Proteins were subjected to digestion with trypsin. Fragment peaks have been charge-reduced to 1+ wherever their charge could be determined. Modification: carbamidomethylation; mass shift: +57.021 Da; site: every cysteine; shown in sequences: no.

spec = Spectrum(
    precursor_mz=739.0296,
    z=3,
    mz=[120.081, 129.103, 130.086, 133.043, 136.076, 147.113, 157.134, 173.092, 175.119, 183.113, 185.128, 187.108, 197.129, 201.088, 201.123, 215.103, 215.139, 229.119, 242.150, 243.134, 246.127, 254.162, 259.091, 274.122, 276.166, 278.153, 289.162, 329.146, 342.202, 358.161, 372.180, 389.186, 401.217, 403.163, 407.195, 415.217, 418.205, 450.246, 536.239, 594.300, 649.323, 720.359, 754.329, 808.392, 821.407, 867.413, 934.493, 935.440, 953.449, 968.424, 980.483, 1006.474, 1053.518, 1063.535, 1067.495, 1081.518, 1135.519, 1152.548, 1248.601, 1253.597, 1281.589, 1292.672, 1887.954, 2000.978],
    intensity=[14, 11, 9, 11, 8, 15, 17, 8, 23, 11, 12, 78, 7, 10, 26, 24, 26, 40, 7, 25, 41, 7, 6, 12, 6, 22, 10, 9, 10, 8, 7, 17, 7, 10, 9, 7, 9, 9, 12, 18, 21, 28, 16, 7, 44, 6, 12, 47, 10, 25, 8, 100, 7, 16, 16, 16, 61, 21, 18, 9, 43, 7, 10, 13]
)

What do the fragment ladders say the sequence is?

The precursor ion (m/z 739.0296, charge 3+) has a neutral mass of 2214.067 Da.

y series, C-terminal residue first, counted from water plus a proton (19.018):
y1 147.113: +128.095 = K
y2 278.153: +131.040 = M
y3 407.195: +129.042 = E
y4 536.239: +129.044 = E
y5 649.323: +113.084 = L/I
y6 720.359: +71.036 = A
y7 821.407: +101.048 = T
y8 934.493: +113.086 = L/I
y9 1063.535: +129.042 = E
y 2000.978: +937.443 = a gap of unknown composition
From the last y ion to the whole peptide (MH+): 214.10 = a gap that may be D + V (this step gives no order)

From a start of one proton (1.007), the b ions read from the N-terminal end:
b2 215.103: +214.096 = a gap that may be D + V (this step gives no order)
b3 329.146: +114.043 = N
b 808.392: +479.246 = a gap of unknown composition
b 968.424: +160.032 = C(+57.02)
b 1081.518: +113.094 = L/I
b 1152.548: +71.030 = A
b 1281.589: +129.041 = E

From these steps alone: {214.096}N{479.246}CLAELTALEEMK. Mass does not tell L from I, so L stands for either.

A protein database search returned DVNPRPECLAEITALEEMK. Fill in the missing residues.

214.096 = DV (calculated 214.095)
479.246 = PRPE (calculated 479.249)
Whole peptide: calculated 2214.066 Da, measured 2214.067.

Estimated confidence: 0.99
Fragment assignments: 187.11 a2, 1135.52 b10-NH3, 821.41 y7, 1281.59 b11, 246.13 internal CL-CO, 720.36 y6, 215.14 internal IT, 243.13 internal EI, 968.42 b8, 215.10 b2, 278.15 y2, 649.32 y5, 1152.55 b10, 389.19 y3-H2O, 157.13 internal LA-CO, 1081.52 b9, 1063.54 y9, 147.11 y1, 2000.98 y17, 274.12 internal CL, 934.49 y8, 536.24 y4, 185.13 internal LA, 129.10 y1-H2O, 133.04 immonium C(cam), 403.16 internal ECL, 201.09 internal AE, 329.15 b3, 407.20 y3, 1253.60 a11, 130.09 y1-NH3, 173.09 internal TA, 197.13 internal IT-H2O, 415.22 internal AEIT, 1053.52 a9, 808.39 b7, 254.16 internal PR, 372.18 internal LEE, 259.09 internal EE